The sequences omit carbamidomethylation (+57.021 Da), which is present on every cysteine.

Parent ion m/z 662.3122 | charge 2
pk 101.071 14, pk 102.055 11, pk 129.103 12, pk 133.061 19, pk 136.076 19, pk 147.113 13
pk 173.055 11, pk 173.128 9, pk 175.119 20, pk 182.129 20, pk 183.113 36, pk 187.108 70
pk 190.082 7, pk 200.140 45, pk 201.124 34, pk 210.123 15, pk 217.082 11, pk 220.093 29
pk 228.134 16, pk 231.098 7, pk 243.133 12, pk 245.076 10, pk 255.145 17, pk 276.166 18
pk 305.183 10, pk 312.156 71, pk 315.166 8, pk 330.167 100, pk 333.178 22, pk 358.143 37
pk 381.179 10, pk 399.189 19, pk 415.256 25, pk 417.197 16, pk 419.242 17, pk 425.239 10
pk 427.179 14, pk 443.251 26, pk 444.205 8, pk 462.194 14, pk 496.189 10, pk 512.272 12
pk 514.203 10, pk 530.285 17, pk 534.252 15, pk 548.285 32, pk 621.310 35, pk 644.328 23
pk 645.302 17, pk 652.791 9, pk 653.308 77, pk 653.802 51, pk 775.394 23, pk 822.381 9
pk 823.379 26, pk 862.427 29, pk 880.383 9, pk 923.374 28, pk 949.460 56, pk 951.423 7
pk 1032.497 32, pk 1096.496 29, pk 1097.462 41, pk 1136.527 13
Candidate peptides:
* QVM[Oxidation]SSLQEETR [confident, 99%]
Mods: oxidation on M3 | Chemical formula: C52H90N16O22S | Error: -2.9 ppm | Explained intensity: 33% | Cleavages seen: 7 of 10 | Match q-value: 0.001 | From protein: Structural maintenance of chromosomes protein (SMC4, Q8AWB9) | Order not shown by the fragments: Q1-V2, L6-Q7
Fragment matches:
  101.071 a1
  102.055 imm(E)
  175.119 y1
  200.140 a2
  210.123 b2-H2O
  228.134 b2
  276.166 y2
  358.143 b3-NH3
  534.252 y4
  653.308 precursor-H2O++
  653.802 precursor-NH3++
  775.394 y6
  862.427 y7
  949.460 y8
  1032.497 y9-CH4SO
  1096.496 y9

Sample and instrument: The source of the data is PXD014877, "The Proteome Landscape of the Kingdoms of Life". Proteins were digested with trypsin. The spectra come from Q Exactive, and fragmentation was by HCD.